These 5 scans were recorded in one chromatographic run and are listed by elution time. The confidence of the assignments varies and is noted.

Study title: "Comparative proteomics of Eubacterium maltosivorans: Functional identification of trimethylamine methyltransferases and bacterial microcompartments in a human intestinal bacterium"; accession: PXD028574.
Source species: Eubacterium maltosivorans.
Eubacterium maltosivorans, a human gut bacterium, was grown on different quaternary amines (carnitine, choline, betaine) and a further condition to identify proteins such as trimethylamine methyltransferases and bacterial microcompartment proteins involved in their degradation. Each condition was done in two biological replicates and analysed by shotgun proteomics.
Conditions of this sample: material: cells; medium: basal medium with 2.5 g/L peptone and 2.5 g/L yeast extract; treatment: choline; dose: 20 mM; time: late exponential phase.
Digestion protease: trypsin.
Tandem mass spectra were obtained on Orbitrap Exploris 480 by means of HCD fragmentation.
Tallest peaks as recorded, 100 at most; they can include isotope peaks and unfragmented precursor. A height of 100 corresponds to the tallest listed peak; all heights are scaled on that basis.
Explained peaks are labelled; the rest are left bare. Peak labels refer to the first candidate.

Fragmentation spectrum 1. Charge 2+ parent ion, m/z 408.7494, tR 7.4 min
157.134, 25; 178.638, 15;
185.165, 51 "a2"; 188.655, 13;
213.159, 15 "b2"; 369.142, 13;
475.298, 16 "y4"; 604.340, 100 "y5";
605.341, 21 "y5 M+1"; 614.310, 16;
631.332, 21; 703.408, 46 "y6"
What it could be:
1. IVETAKR [0.80]
2. another sequence or form [0.20]

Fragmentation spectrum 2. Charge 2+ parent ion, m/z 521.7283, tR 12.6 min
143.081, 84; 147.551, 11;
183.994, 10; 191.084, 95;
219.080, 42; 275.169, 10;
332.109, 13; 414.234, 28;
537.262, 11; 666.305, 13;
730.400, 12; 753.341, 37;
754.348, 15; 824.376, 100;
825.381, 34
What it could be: no confident match

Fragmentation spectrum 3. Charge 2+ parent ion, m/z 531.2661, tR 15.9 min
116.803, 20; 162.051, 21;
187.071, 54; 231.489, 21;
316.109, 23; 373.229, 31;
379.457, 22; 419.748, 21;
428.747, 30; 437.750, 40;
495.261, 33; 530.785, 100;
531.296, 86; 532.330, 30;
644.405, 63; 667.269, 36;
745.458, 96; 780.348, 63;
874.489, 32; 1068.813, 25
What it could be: no confident match

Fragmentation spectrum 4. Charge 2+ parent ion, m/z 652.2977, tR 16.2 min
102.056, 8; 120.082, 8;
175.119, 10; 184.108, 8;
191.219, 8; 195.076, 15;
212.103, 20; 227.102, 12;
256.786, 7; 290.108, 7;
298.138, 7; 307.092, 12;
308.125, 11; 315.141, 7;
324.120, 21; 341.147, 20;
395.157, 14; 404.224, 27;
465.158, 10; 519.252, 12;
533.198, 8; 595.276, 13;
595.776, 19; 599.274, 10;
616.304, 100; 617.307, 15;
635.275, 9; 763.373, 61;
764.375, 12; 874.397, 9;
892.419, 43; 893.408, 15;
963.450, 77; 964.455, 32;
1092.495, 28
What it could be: none found

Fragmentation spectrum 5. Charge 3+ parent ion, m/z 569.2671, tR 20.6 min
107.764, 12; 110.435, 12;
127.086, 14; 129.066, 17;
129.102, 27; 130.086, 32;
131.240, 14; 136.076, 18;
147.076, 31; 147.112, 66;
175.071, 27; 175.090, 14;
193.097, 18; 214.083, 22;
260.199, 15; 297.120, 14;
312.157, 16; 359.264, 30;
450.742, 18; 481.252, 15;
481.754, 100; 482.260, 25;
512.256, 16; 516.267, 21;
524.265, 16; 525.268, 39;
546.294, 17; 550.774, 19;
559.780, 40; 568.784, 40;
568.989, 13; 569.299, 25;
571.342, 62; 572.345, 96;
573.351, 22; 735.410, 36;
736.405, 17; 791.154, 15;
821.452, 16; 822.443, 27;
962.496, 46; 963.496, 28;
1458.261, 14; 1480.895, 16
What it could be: no reliable match